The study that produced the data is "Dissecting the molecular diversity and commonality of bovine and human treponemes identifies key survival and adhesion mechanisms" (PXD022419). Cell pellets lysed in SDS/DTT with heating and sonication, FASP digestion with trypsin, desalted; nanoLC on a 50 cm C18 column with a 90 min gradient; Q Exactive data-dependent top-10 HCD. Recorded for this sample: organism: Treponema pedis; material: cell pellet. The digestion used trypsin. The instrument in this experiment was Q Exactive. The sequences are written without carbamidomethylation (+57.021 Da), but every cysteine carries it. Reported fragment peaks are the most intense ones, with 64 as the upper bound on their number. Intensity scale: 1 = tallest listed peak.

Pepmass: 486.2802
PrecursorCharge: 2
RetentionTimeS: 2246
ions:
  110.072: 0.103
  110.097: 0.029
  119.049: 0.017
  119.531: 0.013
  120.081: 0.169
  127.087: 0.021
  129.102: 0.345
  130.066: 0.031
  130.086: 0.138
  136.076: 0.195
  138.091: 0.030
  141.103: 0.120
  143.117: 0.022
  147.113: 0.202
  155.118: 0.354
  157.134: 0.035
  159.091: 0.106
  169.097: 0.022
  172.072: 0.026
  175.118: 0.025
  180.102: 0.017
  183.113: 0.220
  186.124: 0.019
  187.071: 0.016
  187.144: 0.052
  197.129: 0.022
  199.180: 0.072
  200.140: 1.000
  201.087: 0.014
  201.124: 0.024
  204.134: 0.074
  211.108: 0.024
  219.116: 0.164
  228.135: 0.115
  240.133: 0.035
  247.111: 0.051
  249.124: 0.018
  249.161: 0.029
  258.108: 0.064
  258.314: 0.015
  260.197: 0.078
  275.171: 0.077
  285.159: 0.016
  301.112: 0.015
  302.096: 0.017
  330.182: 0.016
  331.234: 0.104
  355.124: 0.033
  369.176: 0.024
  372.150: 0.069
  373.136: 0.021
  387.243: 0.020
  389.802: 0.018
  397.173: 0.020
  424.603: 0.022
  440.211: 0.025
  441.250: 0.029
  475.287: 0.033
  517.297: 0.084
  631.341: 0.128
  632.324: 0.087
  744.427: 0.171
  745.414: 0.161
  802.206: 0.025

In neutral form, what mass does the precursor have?
970.546 Da, found by subtracting 1.00728 from the m/z and multiplying the difference by 2.

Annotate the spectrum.
147.11  y1 +K
260.20  y2 +L
331.23  y3 +A
517.30  y5 +GE
631.34  y6 +N
744.43  y7 +L
228.14  b2 +NI
129.10  y1-H2O
130.09  y1-NH3
211.11  b2-NH3
200.14  a2
258.11  int(GEA)
301.11  int(NGE)
372.15  int(NGEA)

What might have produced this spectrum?
NILNGEALK
Chance of being right: 0.99
Other contenders: none close